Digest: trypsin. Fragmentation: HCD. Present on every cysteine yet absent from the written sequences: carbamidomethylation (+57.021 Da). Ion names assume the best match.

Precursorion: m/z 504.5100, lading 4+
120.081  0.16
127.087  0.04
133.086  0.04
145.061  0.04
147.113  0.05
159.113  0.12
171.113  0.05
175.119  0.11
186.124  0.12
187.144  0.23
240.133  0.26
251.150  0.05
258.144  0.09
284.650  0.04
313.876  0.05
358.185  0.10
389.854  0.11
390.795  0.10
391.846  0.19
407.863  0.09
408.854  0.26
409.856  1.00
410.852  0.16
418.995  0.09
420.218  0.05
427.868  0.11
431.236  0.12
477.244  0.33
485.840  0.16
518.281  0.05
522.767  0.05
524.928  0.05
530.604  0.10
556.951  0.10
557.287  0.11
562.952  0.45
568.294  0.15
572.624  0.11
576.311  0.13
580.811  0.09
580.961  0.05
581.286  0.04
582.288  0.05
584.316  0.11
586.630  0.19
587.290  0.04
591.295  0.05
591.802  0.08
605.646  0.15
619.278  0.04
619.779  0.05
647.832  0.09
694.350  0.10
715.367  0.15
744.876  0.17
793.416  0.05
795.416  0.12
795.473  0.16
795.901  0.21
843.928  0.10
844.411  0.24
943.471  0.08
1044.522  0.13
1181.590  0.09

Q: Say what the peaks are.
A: 175.119 [y1 +R], 431.236 [y3 +QQ], 568.294 [y4 +H], 284.650 [y4^2+], 715.367 [y5 +F], 358.185 [y5^2+], 844.411 [y6 +E], 943.471 [y7 +V], 1044.522 [y8 +T], 522.767 [y8^2+], 1181.590 [y9 +H], 591.295 [y9^2+], 647.832 [y10^2+ +L], 744.876 [y12^2+ +GH], 530.604 [y13^3+ +T], 843.928 [y14^2+ +P], 562.952 [y14^3+], 586.630 [y15^3+ +A], 145.061 [b1 +(+43.01)-T], 258.144 [b2 +I], 582.288 [y9-18^2+], 240.133 [b2-18], 477.244 [b9-18^2+], 251.150 [internal-HL], 120.081 [F immonium]

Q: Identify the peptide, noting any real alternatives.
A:
  (+43.01)-TIAPTGHLHTVEFHQQR (confidence 0.99)

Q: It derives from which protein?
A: tRNA (adenine(58)-N(1))-methyltransferase catalytic subunit TRMT61A (TRMT61A, Q96FX7), residues 124 to 140.

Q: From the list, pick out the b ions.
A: b1 and b2.

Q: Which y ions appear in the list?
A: y1, y3, y4, y5, y6, y7, y8, y9, y10, y12, y13, y14 and y15.